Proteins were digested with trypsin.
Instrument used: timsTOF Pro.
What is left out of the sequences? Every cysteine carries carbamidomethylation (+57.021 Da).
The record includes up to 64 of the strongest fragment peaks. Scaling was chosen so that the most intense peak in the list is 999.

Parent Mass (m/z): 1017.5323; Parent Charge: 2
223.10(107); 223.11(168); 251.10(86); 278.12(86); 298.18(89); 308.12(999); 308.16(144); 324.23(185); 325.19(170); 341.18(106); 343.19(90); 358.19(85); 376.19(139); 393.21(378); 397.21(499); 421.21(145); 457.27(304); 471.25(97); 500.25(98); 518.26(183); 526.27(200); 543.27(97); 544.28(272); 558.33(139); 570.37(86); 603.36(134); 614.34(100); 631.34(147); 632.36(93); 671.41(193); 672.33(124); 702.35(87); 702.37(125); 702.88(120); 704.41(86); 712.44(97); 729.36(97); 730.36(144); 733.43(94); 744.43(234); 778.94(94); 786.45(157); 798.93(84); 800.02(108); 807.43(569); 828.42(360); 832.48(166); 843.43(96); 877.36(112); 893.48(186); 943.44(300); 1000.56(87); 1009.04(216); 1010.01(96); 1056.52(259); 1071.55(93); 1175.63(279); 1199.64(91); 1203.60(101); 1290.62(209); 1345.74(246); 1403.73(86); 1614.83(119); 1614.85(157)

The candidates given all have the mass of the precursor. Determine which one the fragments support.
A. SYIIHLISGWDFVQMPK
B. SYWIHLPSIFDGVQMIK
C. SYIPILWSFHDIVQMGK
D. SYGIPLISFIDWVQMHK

The peptide is SYGIPLISFIDWVQMHK (D).

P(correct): 0.99
Peaks accounted for: {"y4": 543.27, "y6": 828.42, "y7": 943.44, "y8": 1056.52, "y9": 1203.60, "y10": 1290.62, "y11": 1403.73, "y11++": 702.37, "y13++": 807.43, "b2": 251.10, "b3": 308.12, "b4": 421.21, "b5": 518.26, "b6": 631.34, "b7": 744.43, "y13-NH3++": 798.93, "b5-H2O": 500.25, "a2": 223.11, "a4": 393.21, "internal IPL": 324.23, "internal FID": 376.19, "internal PLISFI": 671.41}